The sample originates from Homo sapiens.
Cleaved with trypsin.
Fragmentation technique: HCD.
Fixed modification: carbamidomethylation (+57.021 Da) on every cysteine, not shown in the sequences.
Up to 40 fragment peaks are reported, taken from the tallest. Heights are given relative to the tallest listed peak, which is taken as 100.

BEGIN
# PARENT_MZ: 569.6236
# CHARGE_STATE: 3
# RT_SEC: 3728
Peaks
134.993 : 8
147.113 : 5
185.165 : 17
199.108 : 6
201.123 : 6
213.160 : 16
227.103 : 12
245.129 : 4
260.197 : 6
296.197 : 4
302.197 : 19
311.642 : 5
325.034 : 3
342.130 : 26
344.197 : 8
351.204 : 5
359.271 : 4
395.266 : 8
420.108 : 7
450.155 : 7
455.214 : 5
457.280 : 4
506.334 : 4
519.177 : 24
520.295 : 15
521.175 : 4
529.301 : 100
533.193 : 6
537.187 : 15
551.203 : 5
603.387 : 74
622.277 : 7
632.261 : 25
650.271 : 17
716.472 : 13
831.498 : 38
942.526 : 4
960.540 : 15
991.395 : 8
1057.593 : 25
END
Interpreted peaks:
| m/z | ion |
|---|---|
| 529.301 | y9++ |
| 603.387 | y5+ |
| 831.498 | y7+ |
| 342.130 | internal PED |
| 1057.593 | y9+ |
| 302.197 | y5++ |
| 185.165 | internal VL-CO |
| 650.271 | b5+ |
| 213.160 | internal VL |
| 960.540 | y8+ |
| 520.295 | y9-H2O++ |
| 716.472 | y6+ |
| 227.103 | internal PE |
| 991.395 | b8+ |
| 344.197 | internal PFV |
| 199.108 | internal PE-CO |
| 201.123 | internal SI |
| 260.197 | y2+ |
| 455.214 | internal IPED |
| 147.113 | y1+ |
| 506.334 | y4+ |
| 457.280 | internal IPFV |
| 245.129 | internal PF |
| 942.526 | y8-H2O+ |
Putative IDs:
#1 (+43.01)-M(+15.99)VCSIPEDIPFVLK | 0.99
Elemental formula: C76H123N17O23S2 | Calculated monoisotopic mass: 1705.8419 Da | Precursor mass error: +4.1 ppm | Explained intensity: 77% | Backbone bonds with an ion: 8 of 13 | Taxon: Homo sapiens | Precursor neutral mass: 1705.849 Da